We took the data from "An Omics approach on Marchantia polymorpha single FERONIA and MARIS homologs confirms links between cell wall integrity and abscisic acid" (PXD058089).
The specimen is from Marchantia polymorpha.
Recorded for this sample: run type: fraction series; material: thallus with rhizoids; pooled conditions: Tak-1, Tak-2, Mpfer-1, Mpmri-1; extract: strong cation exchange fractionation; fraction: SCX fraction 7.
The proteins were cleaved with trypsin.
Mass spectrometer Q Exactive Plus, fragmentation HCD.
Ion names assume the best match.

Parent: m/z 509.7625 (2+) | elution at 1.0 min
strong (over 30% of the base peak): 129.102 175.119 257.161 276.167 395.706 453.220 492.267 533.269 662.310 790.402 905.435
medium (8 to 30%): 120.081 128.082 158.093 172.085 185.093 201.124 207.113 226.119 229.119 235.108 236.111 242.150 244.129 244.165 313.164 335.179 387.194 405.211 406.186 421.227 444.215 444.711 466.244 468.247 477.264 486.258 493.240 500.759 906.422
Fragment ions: y1-NH3 = 158.093; y1 = 175.119; a2 = 201.124; b2 = 229.119; int. DK = 244.129; y2 = 276.167; y3-H2O = 387.194; y6++ = 395.706; y3 = 405.211; y7-H2O++ = 444.215; y7-NH3++ = 444.711; y7++ = 453.220; b4-H2O = 468.247; b4 = 486.258; parent-H2O++ = 500.759; y4 = 533.269; y5 = 662.310; y6 = 790.402; y7 = 905.435
Candidate: IDKEQETR
Confidence in the match: confident, 99%
Molecular formula: C41H71N13O17
Precursor mass error: +1.3 ppm
Matched intensity: 60%
Cleavages seen: 7 of 7
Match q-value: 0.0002
Order not shown by the fragments: none